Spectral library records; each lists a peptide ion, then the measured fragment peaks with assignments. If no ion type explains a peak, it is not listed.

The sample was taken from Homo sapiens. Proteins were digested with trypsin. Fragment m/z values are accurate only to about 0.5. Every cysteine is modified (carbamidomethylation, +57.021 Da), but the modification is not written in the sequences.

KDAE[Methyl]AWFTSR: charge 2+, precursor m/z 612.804
226.0  66 b2-18
298.2  53 b3-17
315.1  88 b3
363.4  97 y3
441.3  27 b4-17
458.1  33 b4
510.4  340 y4
511.5  55 y4 isotope
512.3  74 b5-17
529.3  99 b5
603.6  651 p-18^2
696.5  583 y5
715.3  114 b6
767.4  556 y6
910.5  309 y7
911.4  14 y7 isotope
981.5  581 y8
982.3  97 y8 isotope
1078.5  26 y9-18
1096.4  999 y9
1097.6  98 y9 isotope
Estimated probability: 0.90